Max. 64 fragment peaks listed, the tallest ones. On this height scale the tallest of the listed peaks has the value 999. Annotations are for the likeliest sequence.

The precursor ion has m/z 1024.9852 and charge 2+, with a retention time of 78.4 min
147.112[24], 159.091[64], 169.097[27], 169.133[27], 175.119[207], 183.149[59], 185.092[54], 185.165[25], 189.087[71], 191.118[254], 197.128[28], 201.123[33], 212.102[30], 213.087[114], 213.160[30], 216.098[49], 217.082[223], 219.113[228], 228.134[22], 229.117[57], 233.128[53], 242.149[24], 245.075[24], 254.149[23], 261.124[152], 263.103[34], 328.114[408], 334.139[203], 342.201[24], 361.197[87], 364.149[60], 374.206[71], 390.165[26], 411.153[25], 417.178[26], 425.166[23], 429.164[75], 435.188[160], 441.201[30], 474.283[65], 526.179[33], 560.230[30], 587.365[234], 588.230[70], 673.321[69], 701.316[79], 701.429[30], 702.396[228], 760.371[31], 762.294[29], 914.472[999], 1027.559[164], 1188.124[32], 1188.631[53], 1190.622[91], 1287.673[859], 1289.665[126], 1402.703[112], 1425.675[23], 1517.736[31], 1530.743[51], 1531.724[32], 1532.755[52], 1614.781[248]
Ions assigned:
159.091 → immonium W
175.119 → y1
185.092 → PD-CO internal
189.087 → DT-CO internal
191.118 → a2
201.123 → DI-CO internal
213.087 → PD internal
217.082 → DT internal
219.113 → b2
229.117 → DI internal
233.128 → PY-CO internal
261.124 → PY internal
263.103 → FD internal
328.114 → PDD internal
334.139 → b3
342.201 → DIL internal
361.197 → y2
364.149 → FDT internal
374.206 → PYL internal
417.178 → b4-H2O
425.166 → PDDP internal
429.164 → DTPD internal
435.188 → b4
441.201 → LPDD internal
474.283 → y3
587.365 → y4
588.230 → PDDPY internal
701.316 → PDDPYL internal
702.396 → y5
762.294 → b7
914.472 → y7
1027.559 → y8
1190.622 → y9
1287.673 → y10
1402.703 → y11
1517.736 → y12
1614.781 → y13
Putative peptide: AFDTPDDPYLPDDILWR
Estimated confidence: 99%
Formula: C95H133N21O30 | Monoisotopic mass: 2047.9527 Da | Precursor error: +1.5 ppm | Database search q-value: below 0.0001 | Protein: asparagine synthase (glutamine-hydrolyzing) (PTTT1_LOCUS26510, A0A8J9X5K3) | Protein's organism: Phaeodactylum tricornutum | Residues whose order the peaks leave open: A1-F2, P11-D12

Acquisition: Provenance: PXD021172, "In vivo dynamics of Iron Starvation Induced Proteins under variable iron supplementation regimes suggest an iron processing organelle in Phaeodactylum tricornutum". Origin (species): Phaeodactylum tricornutum. Sample details: material: cells. Proteins were digested with trypsin. The spectra were recorded on Q Exactive Plus.